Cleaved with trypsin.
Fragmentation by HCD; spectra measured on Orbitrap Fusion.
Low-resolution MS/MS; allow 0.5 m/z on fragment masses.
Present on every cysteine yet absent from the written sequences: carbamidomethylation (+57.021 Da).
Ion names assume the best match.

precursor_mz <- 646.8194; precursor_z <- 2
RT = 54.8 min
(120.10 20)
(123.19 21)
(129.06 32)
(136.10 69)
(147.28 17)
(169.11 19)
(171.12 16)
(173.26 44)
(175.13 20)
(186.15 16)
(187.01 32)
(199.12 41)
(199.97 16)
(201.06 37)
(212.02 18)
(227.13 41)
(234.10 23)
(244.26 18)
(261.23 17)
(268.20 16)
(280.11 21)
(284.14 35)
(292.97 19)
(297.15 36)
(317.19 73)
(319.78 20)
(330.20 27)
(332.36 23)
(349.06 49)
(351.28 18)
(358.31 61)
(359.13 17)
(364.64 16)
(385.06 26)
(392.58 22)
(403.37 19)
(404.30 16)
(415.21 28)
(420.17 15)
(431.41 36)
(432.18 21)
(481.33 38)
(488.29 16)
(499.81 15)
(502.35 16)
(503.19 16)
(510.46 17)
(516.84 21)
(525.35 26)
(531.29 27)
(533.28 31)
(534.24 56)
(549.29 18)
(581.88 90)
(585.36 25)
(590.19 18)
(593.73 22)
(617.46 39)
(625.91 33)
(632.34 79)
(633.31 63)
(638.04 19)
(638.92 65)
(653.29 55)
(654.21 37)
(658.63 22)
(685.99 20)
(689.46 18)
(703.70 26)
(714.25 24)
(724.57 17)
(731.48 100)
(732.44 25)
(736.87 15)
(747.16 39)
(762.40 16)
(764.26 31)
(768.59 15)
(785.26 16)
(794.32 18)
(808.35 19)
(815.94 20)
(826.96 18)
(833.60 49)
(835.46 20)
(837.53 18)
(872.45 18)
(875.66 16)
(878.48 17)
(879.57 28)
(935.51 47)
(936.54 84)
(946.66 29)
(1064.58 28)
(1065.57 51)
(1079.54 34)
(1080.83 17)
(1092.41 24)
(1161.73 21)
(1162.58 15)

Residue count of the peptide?
Length: 12 residues.

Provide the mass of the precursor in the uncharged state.
(m/z − 1.00728) × 2 = 1291.624 Da.

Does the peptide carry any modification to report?
None.

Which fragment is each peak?
120.10 imm(F), 175.13 y1, 201.06 a2, 317.19 y3, 330.20 a3, 415.21 b4, 533.28 y5, 534.24 a5, 632.34 y6, 638.04 precursor-H2O²⁺, 731.48 y7, 732.44 y7 13C, 878.48 y8, 935.51 y9, 1064.58 y10, 1161.73 y11, 1162.58 y11 13C

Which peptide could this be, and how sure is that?
MPEGFVVTDAAR (99%)

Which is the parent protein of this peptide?
Transcriptional regulator PpsR (ppsR, A0A1S1P639), residues 293 to 304.